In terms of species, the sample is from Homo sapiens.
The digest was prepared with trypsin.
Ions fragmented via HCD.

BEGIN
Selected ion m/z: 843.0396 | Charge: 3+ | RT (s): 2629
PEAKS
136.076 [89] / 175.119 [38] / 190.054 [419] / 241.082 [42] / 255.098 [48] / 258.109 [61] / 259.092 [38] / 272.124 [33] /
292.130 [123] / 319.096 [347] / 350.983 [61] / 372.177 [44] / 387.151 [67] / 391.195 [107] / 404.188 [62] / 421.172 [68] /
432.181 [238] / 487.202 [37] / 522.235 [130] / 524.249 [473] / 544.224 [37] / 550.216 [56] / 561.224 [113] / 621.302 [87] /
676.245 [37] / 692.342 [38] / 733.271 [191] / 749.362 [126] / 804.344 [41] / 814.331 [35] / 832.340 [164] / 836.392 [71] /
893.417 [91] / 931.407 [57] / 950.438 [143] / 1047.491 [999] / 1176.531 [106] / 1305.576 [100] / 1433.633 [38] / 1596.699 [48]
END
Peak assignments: 136.08 [immonium Y]; 175.12 [y1]; 190.05 [b1]; 241.08 [int. EE-H2O]; 255.10 [b2-CH4SO]; 258.11 [int. QE]; 259.09 [int. EE]; 272.12 [int. DGV]; 292.13 [int. YQ]; 319.10 [b2]; 372.18 [int. ELE]; 387.15 [int. QEE]; 391.20 [y3]; 404.19 [a3]; 421.17 [int. YQE]; 432.18 [b3]; 487.20 [int. ELED]; 522.24 [y4]; 524.25 [y11++]; 550.22 [int. YQEE]; 561.22 [b4]; 621.30 [y5]; 676.25 [b5]; 692.34 [y6]; 733.27 [b6]; 749.36 [y7]; 804.34 [a7]; 814.33 [b7-H2O]; 832.34 [b7]; 836.39 [y8]; 893.42 [y9]; 931.41 [b8]; 950.44 [y10]; 1047.49 [y11]; 1176.53 [y12]; 1305.58 [y13]; 1433.63 [y14]; 1596.70 [y15]
What it could be:
- [+42.0106]-M[+15.9949]ELEDGVVYQEEPGGSGAVMSER (prob. 99%)
Elemental formula: C104H163N27O42S2
Calculated mass: 2526.0890 Da
Precursor error: +3.1 ppm
Intensity explained: 98%
Protein match: C-Jun-amino-terminal kinase-interacting protein 4 (SPAG9, O60271)
Protein positions: 1-23
Taxon: Homo sapiens
Precursor neutral mass: 2526.097 Da
Order taken from the database: S21-E22